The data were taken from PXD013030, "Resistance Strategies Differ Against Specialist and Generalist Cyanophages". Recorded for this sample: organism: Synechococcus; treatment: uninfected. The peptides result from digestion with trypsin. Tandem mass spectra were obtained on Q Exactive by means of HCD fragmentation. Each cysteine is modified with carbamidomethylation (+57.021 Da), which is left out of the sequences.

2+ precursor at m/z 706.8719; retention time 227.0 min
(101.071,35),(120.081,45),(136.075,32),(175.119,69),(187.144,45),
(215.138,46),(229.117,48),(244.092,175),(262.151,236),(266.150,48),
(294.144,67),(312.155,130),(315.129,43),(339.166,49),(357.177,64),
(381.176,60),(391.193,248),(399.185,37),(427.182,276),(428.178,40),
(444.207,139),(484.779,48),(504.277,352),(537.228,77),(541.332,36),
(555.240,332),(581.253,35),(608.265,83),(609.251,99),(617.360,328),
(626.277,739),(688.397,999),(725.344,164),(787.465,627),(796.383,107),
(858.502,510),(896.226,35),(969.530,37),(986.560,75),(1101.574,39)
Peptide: (pyro)-QSLDQAVALLESR [0.99]
Modifications: cyclisation to pyroglutamate on the N-terminus
Chemical formula: C60H101N17O22
Theoretical neutral mass: 1411.7307 Da
Intensity explained: 92%
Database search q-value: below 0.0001
Fragment ions: 101.071 -> imm. Q, 175.119 -> y1, 229.117 -> internal-LD, 244.092 -> internal-DQ, 262.151 -> y2, 294.144 -> b3-H2O, 312.155 -> b3, 315.129 -> internal-DQA, 357.177 -> internal-LDQ, 391.193 -> y3, 399.185 -> a4, 427.182 -> b4, 444.207 -> internal-SLDQ, 484.779 -> y9-H2O++, 504.277 -> y4, 537.228 -> b5-H2O, 555.240 -> b5, 608.265 -> b6-H2O, 609.251 -> b6-NH3, 617.360 -> y5, 626.277 -> b6, 688.397 -> y6, 725.344 -> b7, 787.465 -> y7, 796.383 -> b8, 858.502 -> y8, 969.530 -> y9-NH3, 986.560 -> y9